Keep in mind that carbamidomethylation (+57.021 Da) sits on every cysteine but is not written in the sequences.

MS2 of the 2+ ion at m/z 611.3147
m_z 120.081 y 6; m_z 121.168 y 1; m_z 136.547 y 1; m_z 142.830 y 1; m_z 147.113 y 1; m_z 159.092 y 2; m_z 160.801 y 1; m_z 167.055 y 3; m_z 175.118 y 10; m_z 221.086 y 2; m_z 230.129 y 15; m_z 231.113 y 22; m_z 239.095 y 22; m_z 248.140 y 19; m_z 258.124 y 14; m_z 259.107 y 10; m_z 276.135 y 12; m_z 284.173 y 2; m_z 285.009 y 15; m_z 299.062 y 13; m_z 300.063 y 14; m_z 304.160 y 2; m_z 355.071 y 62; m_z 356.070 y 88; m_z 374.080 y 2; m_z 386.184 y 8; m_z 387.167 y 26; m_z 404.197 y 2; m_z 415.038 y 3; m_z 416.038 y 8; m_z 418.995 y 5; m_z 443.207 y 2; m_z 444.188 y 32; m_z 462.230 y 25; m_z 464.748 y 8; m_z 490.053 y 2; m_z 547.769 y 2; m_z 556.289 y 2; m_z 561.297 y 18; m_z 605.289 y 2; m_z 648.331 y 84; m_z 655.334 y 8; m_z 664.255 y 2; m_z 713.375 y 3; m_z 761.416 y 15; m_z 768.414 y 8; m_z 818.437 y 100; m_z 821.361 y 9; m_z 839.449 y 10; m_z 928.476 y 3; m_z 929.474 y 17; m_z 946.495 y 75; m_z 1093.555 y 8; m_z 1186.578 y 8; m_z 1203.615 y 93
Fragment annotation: y1 +R = 175.118; y2 +E = 304.160; y4 +SA = 462.230; y5 +V = 561.297; y6 +S = 648.331; y7 +L = 761.416; y8 +G = 818.437; y9 +Q = 946.495; y10 +F = 1093.555; b2 +QF = 276.135; b3 +Q = 404.197; y9-H2O = 928.476; y9-NH3 = 929.474; y9-H2O++ = 464.748; b2-H2O = 258.124; b2-NH3 = 259.107; b3-H2O = 386.184; b3-NH3 = 387.167; b4-H2O = 443.207; b4-NH3 = 444.188; b5-H2O = 556.289; a2 = 248.140; immonium F = 120.081
Best match: QFQGLSVSAER
ID confidence: 0.99
Mods: none
Molecular formula: C52H84N16O18
Monoisotopic mass: 1220.6149 Da
Error: -0.1 ppm
Intensity explained: 54%
Backbone bonds with an ion: 9 of 10
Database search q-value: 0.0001

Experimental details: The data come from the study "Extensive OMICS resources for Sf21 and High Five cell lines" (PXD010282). The study's record names Spodoptera frugiperda and Trichoplusia ni. Sample conditions: strain: High Five; material: cells; extract: tryptic peptides, high pH reversed-phase prefractionated; method: MaxQuant Andromeda peak list, HCD FTMS. The peptides result from digestion with trypsin. Note that fragments of known charge are reported as if singly charged.